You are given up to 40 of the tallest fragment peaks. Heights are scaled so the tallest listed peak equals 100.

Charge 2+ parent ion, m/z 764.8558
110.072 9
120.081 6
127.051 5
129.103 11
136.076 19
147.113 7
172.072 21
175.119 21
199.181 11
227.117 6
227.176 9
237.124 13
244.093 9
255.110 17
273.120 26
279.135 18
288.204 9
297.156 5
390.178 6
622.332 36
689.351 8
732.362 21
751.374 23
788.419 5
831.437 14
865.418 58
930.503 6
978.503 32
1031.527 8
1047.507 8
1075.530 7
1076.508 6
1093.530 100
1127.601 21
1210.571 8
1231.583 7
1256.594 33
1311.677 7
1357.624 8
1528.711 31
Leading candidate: GNTYS(+27.99)INEGNYIR - 90%
Modifications: formylation on S5
Formula: C65H97N19O24
Theoretical neutral mass: 1527.6954 Da
Precursor mass error: +1.1 ppm
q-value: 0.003
Source protein: Fructose-1,6-bisphosphatase class 1 (fbp, A0A330GCI4)
Neutral mass: 1527.697 Da
Annotation: y1+ 175.119, y2+ 288.204, y5+ 622.332, y6+ 751.374, y7+ 865.418, y8+ 978.503, y9+ 1093.530, y10+ 1256.594, b2+ 172.072, b3+ 273.120, y9-NH3+ 1076.508, b3-H2O+ 255.110, prec+ 1528.711, NE internal 244.093, Imm-Y 136.076

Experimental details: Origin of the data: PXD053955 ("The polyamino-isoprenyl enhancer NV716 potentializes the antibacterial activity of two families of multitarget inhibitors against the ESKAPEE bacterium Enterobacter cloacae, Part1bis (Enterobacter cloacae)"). Sample species: Enterobacter cloacae. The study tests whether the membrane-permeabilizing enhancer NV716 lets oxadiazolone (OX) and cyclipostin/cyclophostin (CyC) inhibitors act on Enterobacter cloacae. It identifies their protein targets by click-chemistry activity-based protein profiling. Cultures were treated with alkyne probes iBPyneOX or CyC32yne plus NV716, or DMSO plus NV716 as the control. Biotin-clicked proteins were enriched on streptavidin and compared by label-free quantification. Sample details: strain: ATCC 23355; material: cell lysate; extract: streptavidin enrichment of click-labelled proteins. The digesting enzyme was trypsin. The peptides were measured on Q Exactive Plus. Charge deconvolution was applied to those fragments whose charge was readable.